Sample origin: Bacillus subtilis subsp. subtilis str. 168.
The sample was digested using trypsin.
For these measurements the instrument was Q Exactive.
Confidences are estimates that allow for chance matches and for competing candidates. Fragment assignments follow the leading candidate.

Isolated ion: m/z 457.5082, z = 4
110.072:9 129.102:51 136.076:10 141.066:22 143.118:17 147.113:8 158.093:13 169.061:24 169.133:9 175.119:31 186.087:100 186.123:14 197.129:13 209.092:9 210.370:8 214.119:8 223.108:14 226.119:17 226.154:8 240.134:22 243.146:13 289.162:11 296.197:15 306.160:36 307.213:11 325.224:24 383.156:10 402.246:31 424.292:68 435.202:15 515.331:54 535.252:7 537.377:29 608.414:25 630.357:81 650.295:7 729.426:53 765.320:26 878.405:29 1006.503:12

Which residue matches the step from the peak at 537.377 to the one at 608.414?
With a residue mass of 71.037, alanine (A) matches the gap of 71.037.

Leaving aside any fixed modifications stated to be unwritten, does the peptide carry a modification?
Modifications to report: none.

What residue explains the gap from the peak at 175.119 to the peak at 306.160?
Difference 131.041, in line with methionine (M) (residue mass 131.040).

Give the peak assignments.
* 175.119 = y1+ +R
* 306.160 = y2+ +M
* 435.202 = y3+ +E
* 650.295 = y5+ +NT
* 765.320 = y6+ +D
* 878.405 = y7+ +L
* 1006.503 = y8+ +K
* 226.154 = b2+ +KP
* 325.224 = b3+ +V
* 424.292 = b4+ +V
* 537.377 = b5+ +L
* 608.414 = b6+ +A
* 158.093 = y1-NH3+
* 307.213 = b3-H2O+
* 296.197 = b6-NH3++

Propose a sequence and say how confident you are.
1. KPVVLAVNKLDNTEMR: firm